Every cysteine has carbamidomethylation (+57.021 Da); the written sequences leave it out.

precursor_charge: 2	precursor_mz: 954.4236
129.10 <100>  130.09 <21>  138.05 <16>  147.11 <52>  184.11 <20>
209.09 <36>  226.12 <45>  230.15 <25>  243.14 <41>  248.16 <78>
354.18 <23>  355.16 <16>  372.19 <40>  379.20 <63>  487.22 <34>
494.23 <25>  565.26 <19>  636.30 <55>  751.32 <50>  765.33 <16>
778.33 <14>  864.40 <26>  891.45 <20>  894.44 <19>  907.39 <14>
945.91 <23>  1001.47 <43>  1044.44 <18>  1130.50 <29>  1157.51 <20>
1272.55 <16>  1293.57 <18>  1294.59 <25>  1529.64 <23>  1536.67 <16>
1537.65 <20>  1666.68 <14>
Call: NKEDQYEHLDAADMTK
Chance of being right: 0.99
Mods: none | Error: -2.1 ppm | Matched intensity: 85% | Bond coverage: 14 of 15 | Protein match: Heat shock 70 kDa protein 4 (Hspa4, O88600) | Protein positions: 718-733 | Species: Rattus norvegicus | Neutral mass: 1906.833 Da | Order taken from the database: N1-K2
Explained peaks: 129.10 -> y1-H2O | 130.09 -> y1-NH3 | 147.11 -> y1 | 226.12 -> b2-NH3 | 230.15 -> y2-H2O | 243.14 -> b2 | 248.16 -> y2 | 354.18 -> b3-H2O | 355.16 -> b3-NH3 | 372.19 -> b3 | 379.20 -> y3 | 487.22 -> b4 | 494.23 -> y4 | 565.26 -> y5 | 636.30 -> y6 | 751.32 -> y7 | 765.33 -> b13^2+ | 778.33 -> b6 | 864.40 -> y8 | 907.39 -> b7 | 945.91 -> p-NH3^2+ | 1001.47 -> y9 | 1044.44 -> b8 | 1130.50 -> y10 | 1157.51 -> b9 | 1272.55 -> b10 | 1293.57 -> y11 | 1529.64 -> b13 | 1536.67 -> y13

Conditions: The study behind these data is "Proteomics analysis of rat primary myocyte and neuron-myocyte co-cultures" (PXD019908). Source species: Rattus norvegicus. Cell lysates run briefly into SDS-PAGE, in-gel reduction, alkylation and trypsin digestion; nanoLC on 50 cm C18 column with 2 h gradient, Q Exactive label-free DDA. Cleavage enzyme: trypsin. Which instrument? Q Exactive.